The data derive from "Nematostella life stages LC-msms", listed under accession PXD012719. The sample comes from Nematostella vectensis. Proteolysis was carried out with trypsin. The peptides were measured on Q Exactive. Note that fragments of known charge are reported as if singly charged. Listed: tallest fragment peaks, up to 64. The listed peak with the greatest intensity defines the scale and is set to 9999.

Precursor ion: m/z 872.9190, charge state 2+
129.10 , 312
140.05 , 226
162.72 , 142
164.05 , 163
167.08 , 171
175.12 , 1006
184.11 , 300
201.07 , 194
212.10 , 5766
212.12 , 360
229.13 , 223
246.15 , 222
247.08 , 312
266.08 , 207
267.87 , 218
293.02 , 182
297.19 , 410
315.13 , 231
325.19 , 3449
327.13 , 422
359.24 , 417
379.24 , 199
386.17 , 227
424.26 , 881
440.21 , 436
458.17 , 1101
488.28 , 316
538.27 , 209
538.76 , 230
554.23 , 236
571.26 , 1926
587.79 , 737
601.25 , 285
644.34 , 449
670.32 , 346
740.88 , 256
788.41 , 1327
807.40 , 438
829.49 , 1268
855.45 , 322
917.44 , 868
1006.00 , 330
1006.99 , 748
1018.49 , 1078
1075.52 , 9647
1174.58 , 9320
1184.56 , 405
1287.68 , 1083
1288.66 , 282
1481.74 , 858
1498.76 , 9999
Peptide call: MDPNIVGTEHYEIAR, probability 99%
Calculated mass: 1743.8250 Da
Precursor mass error: -0.9 ppm
Matched intensity: 88%
Bonds covered: 12 of 14
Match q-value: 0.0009
Organism: Nematostella vectensis
Termini: one end was not made by the enzyme
Peak identities:
ion	m/z
y1	175.12
internal PN-CO	184.11
internal PN	212.10
y2-NH3	229.13
y2	246.15
b2	247.08
internal PNI	325.19
internal DPN	327.13
y3	359.24
internal PNIV	424.26
internal DPNI	440.21
b4	458.17
y4	488.28
y9++	538.27
b5-NH3	554.23
b5	571.26
y10++	587.79
y11++	644.34
b6	670.32
y13-H2O++	740.88
y6	788.41
y14++	807.40
y7	917.44
y8	1018.49
y9	1075.52
y10	1174.58
y11	1287.68
y13-NH3	1481.74
y13	1498.76